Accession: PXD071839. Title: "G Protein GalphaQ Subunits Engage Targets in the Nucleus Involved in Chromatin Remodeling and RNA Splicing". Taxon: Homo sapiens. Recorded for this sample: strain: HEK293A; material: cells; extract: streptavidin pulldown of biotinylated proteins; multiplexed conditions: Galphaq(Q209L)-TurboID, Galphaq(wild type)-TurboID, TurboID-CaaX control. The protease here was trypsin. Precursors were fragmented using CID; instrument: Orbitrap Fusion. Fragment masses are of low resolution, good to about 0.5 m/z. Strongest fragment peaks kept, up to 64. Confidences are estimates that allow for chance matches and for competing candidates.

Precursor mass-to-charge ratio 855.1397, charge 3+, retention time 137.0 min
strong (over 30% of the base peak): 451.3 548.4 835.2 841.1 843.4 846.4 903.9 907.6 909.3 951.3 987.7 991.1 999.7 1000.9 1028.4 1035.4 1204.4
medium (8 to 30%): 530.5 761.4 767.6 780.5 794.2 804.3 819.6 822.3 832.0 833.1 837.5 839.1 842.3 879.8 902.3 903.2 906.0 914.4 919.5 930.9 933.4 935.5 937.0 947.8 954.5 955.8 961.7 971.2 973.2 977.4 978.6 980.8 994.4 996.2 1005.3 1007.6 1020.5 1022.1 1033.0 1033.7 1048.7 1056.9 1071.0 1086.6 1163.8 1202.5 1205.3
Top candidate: (+304.21)-NFPTITALEWSPSHNLK(+304.21)
Confidence in the match: 90%
Calculated monoisotopic mass: 2562.4092 Da; Precursor mass error: -4.6 ppm; Explained intensity: 12%; Cleavages seen: 4 of 16; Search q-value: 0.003; Residues the ladder does not order: N1-P3, T4-T6, A7-W10, S11-L16
Peaks accounted for: 451.3 y1, 1086.6 y7, 951.3 y14^2, 978.6 b6, 548.4 b2-18, 999.7 y6 or y15^2